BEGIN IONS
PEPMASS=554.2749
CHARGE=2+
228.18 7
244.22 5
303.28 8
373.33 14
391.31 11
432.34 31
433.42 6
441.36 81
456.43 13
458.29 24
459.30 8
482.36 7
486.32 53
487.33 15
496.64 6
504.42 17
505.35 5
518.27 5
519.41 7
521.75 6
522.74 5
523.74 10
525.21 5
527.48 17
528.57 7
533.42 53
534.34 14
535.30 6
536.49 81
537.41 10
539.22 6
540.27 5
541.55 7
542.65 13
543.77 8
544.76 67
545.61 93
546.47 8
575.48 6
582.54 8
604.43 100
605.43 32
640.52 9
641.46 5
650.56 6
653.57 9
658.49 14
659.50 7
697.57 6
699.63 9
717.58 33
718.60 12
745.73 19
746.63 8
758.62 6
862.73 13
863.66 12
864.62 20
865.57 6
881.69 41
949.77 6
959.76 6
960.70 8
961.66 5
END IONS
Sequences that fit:
#1 ENFIATEQR (99%)
Mods: none; Precursor error: -0.4 ppm; Backbone bonds with an ion: 6 of 8; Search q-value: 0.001; Precursor neutral mass: 1106.535 Da; Order not shown by the fragments: E1-N2, Q8-R9
Fragment annotation: 303.28 is y2, 432.34 is y3, 533.42 is y4, 604.43 is y5, 717.58 is y6, 864.62 is y7, 244.22 is b2, 391.31 is b3, 504.42 is b4, 575.48 is b5, 960.70 is y8-H2O, 373.33 is b3-H2O, 486.32 is b4-H2O, 658.49 is b6-H2O, 545.61 is precursor-H2O²⁺, 433.42 is y3 iso1, 505.35 is b4 iso1, 534.34 is y4 iso1, 605.43 is y5 iso1, 718.60 is y6 iso1, 865.57 is y7 iso1

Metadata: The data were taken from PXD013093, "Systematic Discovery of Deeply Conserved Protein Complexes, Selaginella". Species: Selaginella moellendorffii. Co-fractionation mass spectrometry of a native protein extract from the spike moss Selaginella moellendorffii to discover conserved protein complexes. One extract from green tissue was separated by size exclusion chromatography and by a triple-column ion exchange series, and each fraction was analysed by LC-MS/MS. Enzyme: trypsin. Instrument = Orbitrap Fusion Lumos. Fragments were measured at unit resolution, so match them within 0.5 m/z.